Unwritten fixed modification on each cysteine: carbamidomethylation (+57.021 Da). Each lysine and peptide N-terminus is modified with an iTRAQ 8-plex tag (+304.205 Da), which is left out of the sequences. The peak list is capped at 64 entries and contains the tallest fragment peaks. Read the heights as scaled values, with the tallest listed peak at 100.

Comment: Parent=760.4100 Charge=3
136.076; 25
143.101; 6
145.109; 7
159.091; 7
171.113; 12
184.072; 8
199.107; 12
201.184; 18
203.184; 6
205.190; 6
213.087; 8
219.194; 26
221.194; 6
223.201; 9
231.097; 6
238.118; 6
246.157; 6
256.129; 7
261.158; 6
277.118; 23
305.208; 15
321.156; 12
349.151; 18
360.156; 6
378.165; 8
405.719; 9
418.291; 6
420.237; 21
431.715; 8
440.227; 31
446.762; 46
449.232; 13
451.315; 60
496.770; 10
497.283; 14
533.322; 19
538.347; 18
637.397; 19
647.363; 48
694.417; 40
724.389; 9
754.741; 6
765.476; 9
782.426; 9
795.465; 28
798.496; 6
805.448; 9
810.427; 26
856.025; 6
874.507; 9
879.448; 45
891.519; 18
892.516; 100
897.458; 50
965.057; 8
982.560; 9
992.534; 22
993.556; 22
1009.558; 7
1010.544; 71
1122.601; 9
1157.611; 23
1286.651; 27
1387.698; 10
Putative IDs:
1. DLNYSLFETPTGWK (prob. 99%)
Formula: C92[13C]14H159N23[15N]2O30 | Calculated monoisotopic mass: 2278.2095 Da | Mass error: -0.6 ppm | Matched intensity: 71% | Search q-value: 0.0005 | From protein: UDP-Glucose-Pyrophosphorylase/Phosphoglucomutase (UGP/PGM, B7GE51) | Residues: 834-847 | Organism: Phaeodactylum tricornutum | Observed mass: 2278.208 Da
Labelled peaks: imm. Y 136.076, imm. W 159.091, int(TP-CO) 171.113, int(TP) 199.107, int(ET-H2O) 213.087, int(ET) 231.097, int(PTG-H2O) 238.118, int(PTG) 256.129, int(LF) 261.158, int(FE) 277.118, int(FET-H2O) 360.156, int(FET) 378.165, b1 420.237, y5++ 446.762, y1 451.315, y6++ 497.283, b2 533.322, y2 637.397, b3 647.363, y3 694.417, y4 795.465, b4 810.427, y5-H2O 874.507, b5-H2O 879.448, y5 892.516, b5 897.458, b6-H2O 992.534, y6 993.556, b6 1010.544, y7 1122.601, b7 1157.611, b8 1286.651, b9 1387.698

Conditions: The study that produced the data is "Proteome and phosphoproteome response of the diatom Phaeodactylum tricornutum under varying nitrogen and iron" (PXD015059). The sample was sourced from Phaeodactylum tricornutum. Recorded for this sample: material: cells. For digestion, trypsin was used. Mass spectrometer used: LTQ Orbitrap Velos.